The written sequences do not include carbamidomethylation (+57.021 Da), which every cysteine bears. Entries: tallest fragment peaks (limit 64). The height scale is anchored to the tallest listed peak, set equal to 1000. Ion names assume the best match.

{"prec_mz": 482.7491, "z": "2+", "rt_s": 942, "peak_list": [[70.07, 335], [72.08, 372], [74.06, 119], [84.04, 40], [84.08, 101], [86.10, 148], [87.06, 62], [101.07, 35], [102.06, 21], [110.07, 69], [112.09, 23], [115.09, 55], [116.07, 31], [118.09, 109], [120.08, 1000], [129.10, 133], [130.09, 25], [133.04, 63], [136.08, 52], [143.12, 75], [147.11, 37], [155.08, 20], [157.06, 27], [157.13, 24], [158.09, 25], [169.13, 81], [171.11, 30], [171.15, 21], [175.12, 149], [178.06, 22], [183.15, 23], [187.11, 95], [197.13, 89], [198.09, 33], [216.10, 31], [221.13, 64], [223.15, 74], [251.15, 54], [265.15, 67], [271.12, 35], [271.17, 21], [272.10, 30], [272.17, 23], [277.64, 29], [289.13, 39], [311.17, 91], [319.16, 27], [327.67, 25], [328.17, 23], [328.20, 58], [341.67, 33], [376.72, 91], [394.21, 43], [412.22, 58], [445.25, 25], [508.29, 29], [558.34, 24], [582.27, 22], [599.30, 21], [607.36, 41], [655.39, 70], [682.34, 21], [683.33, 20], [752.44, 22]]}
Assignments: immonium P (70.07) | immonium V (72.08) | immonium T (74.06) | immonium K-NH3 (84.08) | immonium N (87.06) | y1 (118.09) | immonium F (120.08) | a1 (133.04) | internal PV-CO (169.13) | internal PV (197.13) | internal NT-H2O (198.09) | internal NT (216.10) | y2 (265.15) | b2-H2O (271.12) | b2-NH3 (272.10) | b2 (289.13) | internal PVN (311.17) | b6-H2O++ (341.67) | internal PVNT (412.22) | b5-NH3 (582.27) | b5 (599.30) | b6-H2O (682.34) | b6-NH3 (683.33)
Suggested sequence: CKPVNTFV (prob. 55%)
Observed mass: 963.484 Da

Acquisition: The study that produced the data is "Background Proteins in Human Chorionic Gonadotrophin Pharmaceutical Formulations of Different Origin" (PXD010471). This sample is of Homo sapiens origin. The protein sample was treated with trypsin for digestion. The measurements used Q Exactive as the mass spectrometer and HCD for fragmentation.